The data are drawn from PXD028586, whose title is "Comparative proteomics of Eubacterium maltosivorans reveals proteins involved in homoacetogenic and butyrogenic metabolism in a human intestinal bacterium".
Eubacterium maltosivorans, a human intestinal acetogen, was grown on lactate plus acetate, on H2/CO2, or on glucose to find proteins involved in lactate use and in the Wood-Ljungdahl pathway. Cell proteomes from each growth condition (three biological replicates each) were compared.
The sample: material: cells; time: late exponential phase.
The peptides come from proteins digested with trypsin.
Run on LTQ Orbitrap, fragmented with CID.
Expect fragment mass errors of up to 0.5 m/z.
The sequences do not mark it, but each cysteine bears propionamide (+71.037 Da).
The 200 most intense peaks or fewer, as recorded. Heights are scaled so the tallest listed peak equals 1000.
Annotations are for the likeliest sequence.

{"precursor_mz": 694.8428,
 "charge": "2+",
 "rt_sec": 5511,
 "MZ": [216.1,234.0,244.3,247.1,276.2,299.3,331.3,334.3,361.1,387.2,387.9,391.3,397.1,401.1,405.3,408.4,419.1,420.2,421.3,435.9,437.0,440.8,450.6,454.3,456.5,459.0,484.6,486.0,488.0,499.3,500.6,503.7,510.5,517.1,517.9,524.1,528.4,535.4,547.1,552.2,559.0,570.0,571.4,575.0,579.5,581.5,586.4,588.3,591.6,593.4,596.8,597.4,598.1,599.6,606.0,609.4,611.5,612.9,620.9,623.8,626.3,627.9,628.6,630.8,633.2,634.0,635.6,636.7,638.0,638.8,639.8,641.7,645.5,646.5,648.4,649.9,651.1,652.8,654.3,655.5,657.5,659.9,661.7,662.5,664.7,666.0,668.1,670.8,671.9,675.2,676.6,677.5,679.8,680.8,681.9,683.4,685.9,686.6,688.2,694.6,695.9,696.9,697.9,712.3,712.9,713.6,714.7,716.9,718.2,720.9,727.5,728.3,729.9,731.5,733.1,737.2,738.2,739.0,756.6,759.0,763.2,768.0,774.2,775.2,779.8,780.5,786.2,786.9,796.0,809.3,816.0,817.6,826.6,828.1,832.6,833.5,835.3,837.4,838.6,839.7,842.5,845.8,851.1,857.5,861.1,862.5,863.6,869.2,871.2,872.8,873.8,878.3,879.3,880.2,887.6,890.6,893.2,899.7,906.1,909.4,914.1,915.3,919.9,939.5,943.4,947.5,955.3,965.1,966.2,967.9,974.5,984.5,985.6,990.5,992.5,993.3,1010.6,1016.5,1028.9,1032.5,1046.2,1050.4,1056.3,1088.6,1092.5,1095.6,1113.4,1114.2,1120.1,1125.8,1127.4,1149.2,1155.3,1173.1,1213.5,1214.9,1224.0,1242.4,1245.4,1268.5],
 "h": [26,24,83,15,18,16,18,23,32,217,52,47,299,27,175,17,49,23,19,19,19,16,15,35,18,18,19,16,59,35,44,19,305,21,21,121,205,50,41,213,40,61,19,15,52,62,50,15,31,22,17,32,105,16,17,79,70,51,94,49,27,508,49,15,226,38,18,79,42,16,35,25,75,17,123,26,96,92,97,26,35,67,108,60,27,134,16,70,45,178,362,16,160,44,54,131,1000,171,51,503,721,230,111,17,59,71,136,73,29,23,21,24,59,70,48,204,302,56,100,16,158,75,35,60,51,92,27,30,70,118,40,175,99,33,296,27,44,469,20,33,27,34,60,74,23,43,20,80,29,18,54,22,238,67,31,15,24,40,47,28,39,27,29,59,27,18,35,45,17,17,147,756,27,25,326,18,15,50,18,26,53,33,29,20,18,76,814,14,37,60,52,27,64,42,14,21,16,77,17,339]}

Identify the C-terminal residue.
K (lysine).

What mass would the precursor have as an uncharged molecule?
1387.671 Da, where the mass equals 2 times (m/z − 1.00728).

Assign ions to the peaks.
- y3 +YSK, 397.1
- y4 +L, 510.5
- y5 +V, 609.4
- y6 +E, 738.2
- y7 +V, 837.4
- y8 +F, 984.5
- y9 +E, 1113.4
- b3 +CTE, 405.3
- b4 +F, 552.2
- b5 +V, 651.1
- b6 +E, 780.5
- b7 +V, 879.3
- b8 +L, 992.5
- b3-H2O, 387.2
- b5-H2O, 633.2
- b8-H2O, 974.5
- a4, 524.1
- prec-H2O²⁺, 685.9
- b5-H2O iso1, 634.0
- y7 iso1, 838.6
- b7 iso1, 880.2
- y8 iso1, 985.6
- b8 iso1, 993.3
- y9 iso1, 1114.2

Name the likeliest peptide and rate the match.
CTEFVEVLYSK
ID confidence: secure, 99%